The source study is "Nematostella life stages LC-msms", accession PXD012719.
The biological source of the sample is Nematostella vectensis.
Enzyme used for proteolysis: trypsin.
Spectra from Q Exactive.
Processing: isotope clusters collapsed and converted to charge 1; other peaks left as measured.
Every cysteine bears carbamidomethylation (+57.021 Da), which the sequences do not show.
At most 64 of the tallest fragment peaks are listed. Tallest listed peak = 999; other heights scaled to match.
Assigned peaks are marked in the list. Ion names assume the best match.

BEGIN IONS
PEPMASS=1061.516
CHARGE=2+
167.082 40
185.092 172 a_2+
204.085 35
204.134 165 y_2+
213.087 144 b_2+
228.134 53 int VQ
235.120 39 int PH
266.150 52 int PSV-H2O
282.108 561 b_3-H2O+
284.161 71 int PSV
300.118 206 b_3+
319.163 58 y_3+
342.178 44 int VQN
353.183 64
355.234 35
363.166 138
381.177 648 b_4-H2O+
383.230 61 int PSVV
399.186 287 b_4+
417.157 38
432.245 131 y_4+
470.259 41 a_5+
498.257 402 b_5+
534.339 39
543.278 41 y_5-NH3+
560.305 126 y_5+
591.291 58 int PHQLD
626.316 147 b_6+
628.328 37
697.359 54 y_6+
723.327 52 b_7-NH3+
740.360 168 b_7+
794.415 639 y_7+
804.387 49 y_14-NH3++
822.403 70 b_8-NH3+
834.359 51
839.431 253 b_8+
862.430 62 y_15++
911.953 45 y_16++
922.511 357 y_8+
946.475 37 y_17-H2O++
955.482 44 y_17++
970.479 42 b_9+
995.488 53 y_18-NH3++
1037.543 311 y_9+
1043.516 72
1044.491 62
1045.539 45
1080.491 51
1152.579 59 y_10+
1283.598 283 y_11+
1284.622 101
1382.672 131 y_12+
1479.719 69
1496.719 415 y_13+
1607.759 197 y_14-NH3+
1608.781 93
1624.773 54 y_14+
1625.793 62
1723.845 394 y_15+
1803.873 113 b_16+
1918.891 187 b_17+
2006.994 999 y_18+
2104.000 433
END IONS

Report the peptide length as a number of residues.
Residue count: 19.

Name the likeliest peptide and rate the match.
DPSVVQNVMDDKPHQLDGK
Estimated confidence: secure, 99%